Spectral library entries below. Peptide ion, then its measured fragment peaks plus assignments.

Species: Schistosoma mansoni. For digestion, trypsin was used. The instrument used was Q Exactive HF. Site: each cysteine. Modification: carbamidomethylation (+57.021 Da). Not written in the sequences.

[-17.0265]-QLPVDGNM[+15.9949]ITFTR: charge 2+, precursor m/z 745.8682
120.081 14 F immonium
158.092 11 y1-NH3
169.133 649
175.119 105 y1
197.128 180 a2
239.138 35
249.122 14 internal TF
259.140 42 y2-NH3
276.166 128 y2
287.098 15 internal DGN
312.154 342 internal PVD
322.175 153 b3
369.176 40 internal PVDG
393.248 31 a4
398.805 33
421.245 11 b4
423.234 203 y3
434.134 40 internal DGNM[+15.9949]
438.197 13
465.208 12
466.193 15
483.220 45 internal PVDGN
507.258 12 y4-NH3
524.282 419 y4
566.257 13
593.297 10 b6
612.242 14
630.253 53 internal PVDGNM[+15.9949]
637.366 244 y5
715.340 12
720.401 97 y6-CH4SO
784.401 86 y6
790.372 14 b8-CH4SO
800.396 13
834.445 82 y7-CH4SO
836.361 30 b8-H2O
854.371 68 b8
874.446 34
891.466 635 y8-CH4SO
898.448 19 y7
955.467 286 y8
971.457 20
988.469 100
1006.494 999 y9-CH4SO
1052.479 67 y9-H2O
1070.493 614 y9
1087.552 46
1105.562 242 y10-CH4SO
1115.533 14
1151.552 25 y10-H2O
1152.541 20 y10-NH3
1169.554 154 y10
1202.608 36 y11-CH4SO
1266.621 40 y11
1334.404 14
Match confidence: 0.99

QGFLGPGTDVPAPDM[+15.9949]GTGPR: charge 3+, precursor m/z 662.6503
141.101 158
155.081 48
169.097 108
175.119 48 y1
185.091 24
197.128 25
201.123 29
213.087 40
238.119 47 internal PGT-H2O
238.241 23
256.129 29 internal PGT
325.150 23
329.194 32 y3
333.155 194 b3
367.738 22
371.155 256 internal PGTD
392.156 28
392.693 22
392.723 26
398.845 48
398.874 95
398.916 49
400.234 22
401.216 23
410.167 105
428.177 209
428.229 27 b4-H2O
433.363 24
442.228 28
446.239 48 b4
458.238 26
470.223 51 internal PGTDV
485.248 27 b5-H2O
486.234 36 b5-NH3
487.261 81 y5
503.262 50 b5
570.298 232 y6-CH4SO
598.280 22
634.295 75 y6
685.325 126 y7-CH4SO
702.866 29
706.854 31
707.282 26
749.325 146 y7
760.486 27
782.377 671 y8-CH4SO
785.430 39
809.380 45
846.373 796 y8
853.415 57 y9-CH4SO
855.397 255 b9-H2O
873.406 213 b9
917.411 117 y9
950.467 999 y10-CH4SO
955.465 31
969.516 51
972.474 54 b10
1014.465 616 y10
1026.493 41
1139.564 111
1217.450 38
1218.652 40
1595.370 168
1595.631 272
Match confidence: 0.99

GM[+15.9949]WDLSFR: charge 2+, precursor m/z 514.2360
72.081 280
80.385 36
84.045 134
84.081 145
86.097 999 L/I immonium
87.055 42
102.055 183
110.071 45
112.596 43
120.081 318 F immonium
124.039 415
130.050 33
130.086 55
136.076 513
141.066 51 b2-CH4SO
147.112 88
158.092 37 y1-NH3
173.128 42
175.118 174 y1
182.044 53
187.143 68
188.037 141
197.128 57
205.064 117 b2
215.139 35
217.081 214
245.076 105
249.123 46
249.159 152
257.196 185
285.228 96
302.097 114
310.175 142
317.175 126
394.823 76
394.852 146
394.898 69
409.218 87 y3
474.271 73
500.281 48
522.304 392 y4
538.267 95
553.335 61
563.890 35
587.315 178
613.332 208
637.330 286 y5
646.294 48
673.706 35
700.399 136
702.731 35
746.329 45
749.431 54
750.432 306
783.440 215
798.938 39
806.390 59
813.483 141
823.408 619 y6
834.865 39
863.514 73
870.585 42
896.490 41
1056.850 49
Match confidence: 0.99